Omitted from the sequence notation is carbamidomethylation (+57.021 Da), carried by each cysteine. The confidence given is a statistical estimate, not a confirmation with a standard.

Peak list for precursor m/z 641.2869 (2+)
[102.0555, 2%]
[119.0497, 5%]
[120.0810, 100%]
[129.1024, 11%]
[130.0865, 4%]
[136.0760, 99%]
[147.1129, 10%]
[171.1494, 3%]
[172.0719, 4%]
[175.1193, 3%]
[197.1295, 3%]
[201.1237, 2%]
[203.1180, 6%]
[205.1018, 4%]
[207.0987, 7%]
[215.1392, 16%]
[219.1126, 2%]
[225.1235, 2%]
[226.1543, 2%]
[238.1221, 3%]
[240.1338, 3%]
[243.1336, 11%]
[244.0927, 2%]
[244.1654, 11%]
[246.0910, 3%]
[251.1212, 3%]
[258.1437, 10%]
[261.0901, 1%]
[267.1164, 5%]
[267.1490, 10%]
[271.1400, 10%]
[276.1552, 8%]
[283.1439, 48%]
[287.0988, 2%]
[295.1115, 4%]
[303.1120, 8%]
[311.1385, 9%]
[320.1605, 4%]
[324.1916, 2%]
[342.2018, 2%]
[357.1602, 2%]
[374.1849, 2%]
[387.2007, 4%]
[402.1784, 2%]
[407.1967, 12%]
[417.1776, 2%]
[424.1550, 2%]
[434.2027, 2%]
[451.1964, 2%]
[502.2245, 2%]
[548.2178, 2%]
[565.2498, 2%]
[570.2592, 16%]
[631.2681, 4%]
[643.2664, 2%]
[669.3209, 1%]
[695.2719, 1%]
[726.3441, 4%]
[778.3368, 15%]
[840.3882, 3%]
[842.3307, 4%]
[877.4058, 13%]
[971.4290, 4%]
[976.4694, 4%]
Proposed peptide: YFMNGVYMEK
Match confidence: firm
Formula: C59H84N12O16S2
Precursor mass error: +1.8 ppm
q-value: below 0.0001
Measured neutral mass: 1280.559 Da
Residues the ladder does not order: Y1-F2
Fragment annotation:
[102.0555, 2%] "imm. E"
[119.0497, 5%] "unassigned"
[120.0810, 100%] "imm. F"
[129.1024, 11%] "y1-H2O"
[130.0865, 4%] "y1-NH3"
[136.0760, 99%] "imm. Y"
[147.1129, 10%] "y1"
[171.1494, 3%] "unassigned"
[172.0719, 4%] "internal NG"
[175.1193, 3%] "unassigned"
[197.1295, 3%] "unassigned"
[201.1237, 2%] "unassigned"
[203.1180, 6%] "unassigned"
[205.1018, 4%] "unassigned"
[207.0987, 7%] "unassigned"
[215.1392, 16%] "unassigned"
[219.1126, 2%] "unassigned"
[225.1235, 2%] "unassigned"
[226.1543, 2%] "unassigned"
[238.1221, 3%] "unassigned"
[240.1338, 3%] "unassigned"
[243.1336, 11%] "unassigned"
[244.0927, 2%] "unassigned"
[244.1654, 11%] "unassigned"
[246.0910, 3%] "internal MN"
[251.1212, 3%] "unassigned"
[258.1437, 10%] "y2-H2O"
[261.0901, 1%] "internal ME"
[267.1164, 5%] "internal YM-CO"
[267.1490, 10%] "unassigned"
[271.1400, 10%] "internal NGV"
[276.1552, 8%] "y2"
[283.1439, 48%] "a2"
[287.0988, 2%] "unassigned"
[295.1115, 4%] "internal YM"
[303.1120, 8%] "internal MNG"
[311.1385, 9%] "b2"
[320.1605, 4%] "internal GVY"
[324.1916, 2%] "unassigned"
[342.2018, 2%] "unassigned"
[357.1602, 2%] "unassigned"
[374.1849, 2%] "unassigned"
[387.2007, 4%] "unassigned"
[402.1784, 2%] "internal MNGV"
[407.1967, 12%] "y3"
[417.1776, 2%] "unassigned"
[424.1550, 2%] "internal YME"
[434.2027, 2%] "internal NGVY"
[451.1964, 2%] "unassigned"
[502.2245, 2%] "unassigned"
[548.2178, 2%] "unassigned"
[565.2498, 2%] "unassigned"
[570.2592, 16%] "y4"
[631.2681, 4%] "unassigned"
[643.2664, 2%] "unassigned"
[669.3209, 1%] "y5"
[695.2719, 1%] "unassigned"
[726.3441, 4%] "y6"
[778.3368, 15%] "unassigned"
[840.3882, 3%] "y7"
[842.3307, 4%] "unassigned"
[877.4058, 13%] "unassigned"
[971.4290, 4%] "y8"
[976.4694, 4%] "unassigned"

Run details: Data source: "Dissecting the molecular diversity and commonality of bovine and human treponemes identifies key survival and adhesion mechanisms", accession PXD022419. The sample: material: cell pellet. The digest was prepared with trypsin. The instrument in this experiment was Q Exactive.